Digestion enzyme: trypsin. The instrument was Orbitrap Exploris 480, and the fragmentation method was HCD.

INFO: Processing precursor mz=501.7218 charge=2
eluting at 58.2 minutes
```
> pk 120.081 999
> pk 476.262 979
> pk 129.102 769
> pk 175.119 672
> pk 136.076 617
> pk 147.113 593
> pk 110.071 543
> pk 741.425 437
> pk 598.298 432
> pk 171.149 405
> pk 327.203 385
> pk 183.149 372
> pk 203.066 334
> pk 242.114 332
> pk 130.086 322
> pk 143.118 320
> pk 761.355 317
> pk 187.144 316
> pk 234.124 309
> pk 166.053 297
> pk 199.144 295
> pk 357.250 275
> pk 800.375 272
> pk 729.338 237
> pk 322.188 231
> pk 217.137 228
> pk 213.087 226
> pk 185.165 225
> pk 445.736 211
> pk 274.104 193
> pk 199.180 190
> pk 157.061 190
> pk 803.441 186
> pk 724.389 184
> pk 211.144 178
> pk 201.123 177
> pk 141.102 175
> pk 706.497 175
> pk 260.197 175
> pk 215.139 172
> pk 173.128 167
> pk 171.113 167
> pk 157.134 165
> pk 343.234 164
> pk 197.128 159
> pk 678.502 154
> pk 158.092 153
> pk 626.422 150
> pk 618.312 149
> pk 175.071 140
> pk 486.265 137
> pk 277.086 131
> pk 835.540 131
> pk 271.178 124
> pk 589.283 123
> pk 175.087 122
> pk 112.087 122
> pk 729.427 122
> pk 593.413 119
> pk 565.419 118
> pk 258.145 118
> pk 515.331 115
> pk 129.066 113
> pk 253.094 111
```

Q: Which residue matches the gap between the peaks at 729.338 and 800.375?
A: The separation is 71.037, consistent with alanine (A) at residue mass 71.037.

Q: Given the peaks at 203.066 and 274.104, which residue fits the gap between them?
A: The observed gap, 71.038, agrees with the residue mass of alanine (A), 71.037.

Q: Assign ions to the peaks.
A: 120.081 is immonium F, 175.119 is y1, 598.298 is y4, 203.066 is b2, 800.375 is y6, 729.338 is y5, 322.188 is y2, 274.104 is b3, 158.092 is y1-NH3, 175.071 is a2, 112.087 is immonium R-NH3

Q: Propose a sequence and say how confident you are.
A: {"SDAMFEFR": "99%"}

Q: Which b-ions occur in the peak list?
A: b2 and b3.

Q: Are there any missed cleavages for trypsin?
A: The peptide contains none.